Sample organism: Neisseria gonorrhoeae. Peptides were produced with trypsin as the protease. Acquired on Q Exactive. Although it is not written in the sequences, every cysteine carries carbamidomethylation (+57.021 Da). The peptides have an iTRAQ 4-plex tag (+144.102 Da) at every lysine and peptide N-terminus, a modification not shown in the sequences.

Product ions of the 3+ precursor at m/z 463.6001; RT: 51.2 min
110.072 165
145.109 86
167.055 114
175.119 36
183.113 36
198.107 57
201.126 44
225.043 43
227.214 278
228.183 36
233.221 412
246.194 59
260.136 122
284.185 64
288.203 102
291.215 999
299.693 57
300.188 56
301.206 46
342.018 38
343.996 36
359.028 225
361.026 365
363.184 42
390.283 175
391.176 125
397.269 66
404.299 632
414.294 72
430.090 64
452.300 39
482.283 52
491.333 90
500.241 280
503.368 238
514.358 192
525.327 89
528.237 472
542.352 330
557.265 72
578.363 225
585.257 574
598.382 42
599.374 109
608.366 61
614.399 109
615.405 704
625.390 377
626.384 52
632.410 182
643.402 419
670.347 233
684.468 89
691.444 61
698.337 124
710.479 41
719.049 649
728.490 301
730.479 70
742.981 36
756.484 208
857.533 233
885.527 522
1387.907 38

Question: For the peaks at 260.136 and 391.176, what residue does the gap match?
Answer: gap=131.040; residue=methionine (M); residue mass=131.040

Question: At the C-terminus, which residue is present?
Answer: The residue is lysine (K).

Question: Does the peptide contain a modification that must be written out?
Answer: None to report.

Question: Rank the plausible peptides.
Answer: DMHGLLSTVK
Match confidence: near certain, 99%
Could also be: none

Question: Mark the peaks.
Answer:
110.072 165 imm H
145.109 86 whole tag
167.055 114 unassigned
175.119 36 unassigned
183.113 36 unassigned
198.107 57 unassigned
201.126 44 unassigned
225.043 43 unassigned
227.214 278 unassigned
228.183 36 unassigned
233.221 412 unassigned
246.194 59 unassigned
260.136 122 b1
284.185 64 unassigned
288.203 102 unassigned
291.215 999 y1
299.693 57 unassigned
300.188 56 unassigned
301.206 46 unassigned
342.018 38 unassigned
343.996 36 unassigned
359.028 225 unassigned
361.026 365 unassigned
363.184 42 a2
390.283 175 y2
391.176 125 b2
397.269 66 unassigned
404.299 632 unassigned
414.294 72 unassigned
430.090 64 unassigned
452.300 39 unassigned
482.283 52 unassigned
491.333 90 y3
500.241 280 a3
503.368 238 unassigned
514.358 192 unassigned
525.327 89 unassigned
528.237 472 b3
542.352 330 unassigned
557.265 72 a4
578.363 225 y4
585.257 574 b4
598.382 42 unassigned
599.374 109 unassigned
608.366 61 unassigned
614.399 109 unassigned
615.405 704 unassigned
625.390 377 unassigned
626.384 52 unassigned
632.410 182 unassigned
643.402 419 unassigned
670.347 233 a5
684.468 89 unassigned
691.444 61 y5
698.337 124 b5
710.479 41 unassigned
719.049 649 unassigned
728.490 301 unassigned
730.479 70 unassigned
742.981 36 unassigned
756.484 208 unassigned
857.533 233 unassigned
885.527 522 unassigned
1387.907 38 unassigned
Likely interfering peptide: RLQTLEVLK, charge 3, m/z 463.30; its peaks: y2 404.299, b2 414.294, y3 503.368, b3 542.352, y4 632.410, b4 643.402, b5 756.484, b6 885.527